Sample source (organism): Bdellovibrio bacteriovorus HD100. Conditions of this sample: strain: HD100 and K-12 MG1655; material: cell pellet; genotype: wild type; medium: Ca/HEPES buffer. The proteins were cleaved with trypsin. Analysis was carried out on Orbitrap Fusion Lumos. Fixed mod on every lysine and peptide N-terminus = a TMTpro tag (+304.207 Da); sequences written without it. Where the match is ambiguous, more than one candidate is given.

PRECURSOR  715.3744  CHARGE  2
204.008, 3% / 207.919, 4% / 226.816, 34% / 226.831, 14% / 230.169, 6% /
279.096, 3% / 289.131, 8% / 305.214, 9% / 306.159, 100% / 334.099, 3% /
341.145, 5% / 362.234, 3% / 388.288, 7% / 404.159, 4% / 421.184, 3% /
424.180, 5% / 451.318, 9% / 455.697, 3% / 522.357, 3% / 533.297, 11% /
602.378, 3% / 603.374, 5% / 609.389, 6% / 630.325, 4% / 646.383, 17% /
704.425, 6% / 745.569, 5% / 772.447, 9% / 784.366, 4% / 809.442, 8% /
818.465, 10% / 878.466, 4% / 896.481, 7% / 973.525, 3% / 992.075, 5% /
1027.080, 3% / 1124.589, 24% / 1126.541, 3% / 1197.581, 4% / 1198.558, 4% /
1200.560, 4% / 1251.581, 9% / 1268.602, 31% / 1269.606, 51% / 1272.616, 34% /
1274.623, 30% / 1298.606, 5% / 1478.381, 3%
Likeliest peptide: GGNIYSIDMR
Confidence: firm
PTMs: only the fixed ones
Cleavages seen: 7 of 9
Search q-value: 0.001
Protein match: Glutamate-ammonia-ligase adenylyltransferase (glnE, Q6MRB3)
Taxon: Bdellovibrio bacteriovorus
Order not fixed by the main ion series: G2-N3, M9-R10
Identified fragments: 289.131 = y2-NH3+, 305.214 = tag ion, 306.159 = y2+, 362.234 = b1+, 404.159 = y3-NH3+, 421.184 = y3+, 533.297 = b3+, 646.383 = b4+, 784.366 = y6+, 809.442 = b5+, 878.466 = b6-H2O+, 896.481 = b6+, 1124.589 = b8+
Another precursor seems to contribute: QAVTNPENTIYSAK, 3+, precursor 715.40. Ions: 451.318 = y1+, 522.357 = y2+, 603.374 = b3+, 609.389 = y3+, 704.425 = b4+, 772.447 = y4+, 818.465 = b5+